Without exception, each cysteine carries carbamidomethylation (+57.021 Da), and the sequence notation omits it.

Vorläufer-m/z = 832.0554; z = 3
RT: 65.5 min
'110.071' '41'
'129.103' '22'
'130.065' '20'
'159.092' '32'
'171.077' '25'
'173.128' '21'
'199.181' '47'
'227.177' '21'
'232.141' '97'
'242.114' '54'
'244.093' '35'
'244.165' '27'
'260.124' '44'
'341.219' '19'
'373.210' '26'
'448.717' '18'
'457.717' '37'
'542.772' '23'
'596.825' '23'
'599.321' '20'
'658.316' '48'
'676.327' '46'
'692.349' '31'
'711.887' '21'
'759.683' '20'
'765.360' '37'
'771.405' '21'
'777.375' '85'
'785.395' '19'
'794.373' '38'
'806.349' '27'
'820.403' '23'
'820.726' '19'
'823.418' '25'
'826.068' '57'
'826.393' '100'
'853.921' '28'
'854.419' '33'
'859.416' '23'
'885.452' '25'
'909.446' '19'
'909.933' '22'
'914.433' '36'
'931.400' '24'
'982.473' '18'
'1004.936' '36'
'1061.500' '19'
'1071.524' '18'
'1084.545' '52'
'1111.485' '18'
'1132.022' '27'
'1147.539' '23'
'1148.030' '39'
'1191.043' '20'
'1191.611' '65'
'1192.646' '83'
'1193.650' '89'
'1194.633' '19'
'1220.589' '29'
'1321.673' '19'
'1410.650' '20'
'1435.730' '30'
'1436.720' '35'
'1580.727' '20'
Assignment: TSALLFSSDEEDQWNIADSHTK 90%
Precursor error: +5.9 ppm; Bonds covered: 8 of 21; Protein: WASH complex subunit 2 (Washc2, Q6PGL7); Location: 607-628; Taxon: Mus musculus; Neutral mass: 2493.144 Da; Order not shown by the fragments: T1-A3, S7-Q13, A17-K22
Peaks accounted for:
* 110.07 = imm(H)
* 129.10 = y1-H2O+
* 159.09 = imm(W)
* 171.08 = b2-H2O+
* 242.11 = b3-H2O+
* 260.12 = b3+
* 373.21 = b4+
* 658.32 = y6+
* 771.41 = y7+
* 885.45 = y8+
* 931.40 = y16++
* 1004.94 = y17++
* 1071.52 = y9+
Likely interfering peptide: LSSDQEQHWWIGLHTLESDGR/3 at m/z 832.06, with y2+ 232.14, y6+ 676.33, y7+ 777.38, y8+ 914.43, y10+ 1084.55, b9+ 1111.49, b11+ 1410.65

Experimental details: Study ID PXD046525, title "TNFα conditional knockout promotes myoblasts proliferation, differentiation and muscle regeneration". Species sampled: Mus musculus. Conditions of this sample: material: primary myoblasts; genotype: floxed control (Tnf flox); time: 2 days differentiation; extract: cytoplasmic protein fraction. The digesting enzyme was trypsin. MS instrument: Orbitrap Exploris 480 | fragmentation: HCD.